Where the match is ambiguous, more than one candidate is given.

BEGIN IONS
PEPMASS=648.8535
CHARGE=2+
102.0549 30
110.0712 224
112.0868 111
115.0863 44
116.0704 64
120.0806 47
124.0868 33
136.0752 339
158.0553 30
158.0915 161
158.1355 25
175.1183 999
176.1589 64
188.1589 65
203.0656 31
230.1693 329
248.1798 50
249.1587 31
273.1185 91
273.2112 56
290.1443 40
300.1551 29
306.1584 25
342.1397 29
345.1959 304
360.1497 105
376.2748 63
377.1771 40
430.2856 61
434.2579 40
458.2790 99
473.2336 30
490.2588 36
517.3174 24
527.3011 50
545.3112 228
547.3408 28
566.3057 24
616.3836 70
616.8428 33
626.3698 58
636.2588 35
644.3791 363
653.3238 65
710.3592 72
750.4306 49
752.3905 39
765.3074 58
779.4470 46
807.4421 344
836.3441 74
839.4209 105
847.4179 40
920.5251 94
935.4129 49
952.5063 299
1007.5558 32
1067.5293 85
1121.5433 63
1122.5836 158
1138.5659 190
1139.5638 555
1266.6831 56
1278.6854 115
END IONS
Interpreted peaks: y1+ at 175.12; b4+ at 644.38; b5+ at 807.44; imm. Y at 136.08; cleaved tag at 230.17; b1+ at 345.20; y8+ at 952.51; b3+ at 545.31; y1-NH3+ at 158.09; b8+ at 1122.58; imm. R-NH3 at 112.09; y7+ at 839.42; y3-NH3+ at 360.15; b2+ at 458.28; b6+ at 920.53; y2-NH3+ at 273.12; a4+ at 616.38; y5+ at 653.32; a2+ at 430.29; b4-H2O+ at 626.37; b3-H2O+ at 527.30; a5+ at 779.45; y3+ at 377.18; y2+ at 290.14; y6+ at 752.39; y4+ at 490.26; b7+ at 1007.56; int(SD) at 203.07; y4-NH3+ at 473.23; a3+ at 517.32
What it could be:
1. (+229.16)-DLSVYLSDR (prob. 99%)
Formula: C54[13C]4H94N13[15N]O19; Calculated mass: 1295.6924 Da; Error: +0.0 ppm; Bond coverage: 8 of 8; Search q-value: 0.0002; Stretches of unproven order: none

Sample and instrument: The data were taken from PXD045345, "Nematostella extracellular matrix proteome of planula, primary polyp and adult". The sample is from Nematostella vectensis. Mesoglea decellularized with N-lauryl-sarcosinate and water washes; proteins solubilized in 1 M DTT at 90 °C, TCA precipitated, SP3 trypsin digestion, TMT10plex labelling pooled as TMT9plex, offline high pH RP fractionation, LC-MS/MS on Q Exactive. Enzymatic digestion was performed using trypsin. The data come from Q Exactive.